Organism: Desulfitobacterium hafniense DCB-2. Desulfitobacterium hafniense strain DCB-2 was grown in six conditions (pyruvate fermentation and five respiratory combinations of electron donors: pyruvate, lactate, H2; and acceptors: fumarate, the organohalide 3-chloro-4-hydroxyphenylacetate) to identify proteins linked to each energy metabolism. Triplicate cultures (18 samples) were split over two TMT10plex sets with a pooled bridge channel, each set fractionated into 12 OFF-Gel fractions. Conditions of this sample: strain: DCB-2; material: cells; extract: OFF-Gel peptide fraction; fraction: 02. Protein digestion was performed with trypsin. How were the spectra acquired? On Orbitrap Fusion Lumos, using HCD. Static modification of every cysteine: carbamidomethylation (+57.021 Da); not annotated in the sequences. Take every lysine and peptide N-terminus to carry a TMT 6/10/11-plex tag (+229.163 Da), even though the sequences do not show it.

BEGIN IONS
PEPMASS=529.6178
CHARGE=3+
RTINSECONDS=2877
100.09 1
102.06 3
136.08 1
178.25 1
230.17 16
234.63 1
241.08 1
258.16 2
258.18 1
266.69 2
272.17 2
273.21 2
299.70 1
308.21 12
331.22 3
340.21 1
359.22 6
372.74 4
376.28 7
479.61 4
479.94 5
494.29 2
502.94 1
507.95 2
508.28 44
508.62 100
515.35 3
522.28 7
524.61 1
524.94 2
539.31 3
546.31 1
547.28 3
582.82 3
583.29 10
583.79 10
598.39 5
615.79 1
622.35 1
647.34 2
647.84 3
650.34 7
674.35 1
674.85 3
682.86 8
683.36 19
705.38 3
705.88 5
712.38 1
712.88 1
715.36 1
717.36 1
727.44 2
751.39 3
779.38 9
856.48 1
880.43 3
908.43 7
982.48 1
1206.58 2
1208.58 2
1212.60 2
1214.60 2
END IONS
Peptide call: EYQEEM(ox)RK [99%]
Modified residues: oxidation on M6
Formula: C62[13C]8H113N15[15N]2O22S
Share of listed intensity explained: 38%
Cleavages seen: 7 of 7
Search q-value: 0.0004
Taxon: Desulfitobacterium hafniense
Measured neutral mass: 1585.832 Da
Assignments:
  102.06 immonium E
  136.08 immonium Y
  230.17 intact tag
  258.18 y(2)-NH3 2+
  266.69 y(2) 2+
  308.21 y(3)-CH4SO 2+
  331.22 a(1)
  340.21 y(3) 2+
  359.22 b(1)
  376.28 y(1)
  494.29 a(2)
  508.28 precursor-CH4SO 3+
  515.35 y(2)-NH3
  522.28 b(2)
  622.35 a(3)
  650.34 b(3)
  751.39 a(4)
  779.38 b(4)
  880.43 a(5)
  908.43 b(5)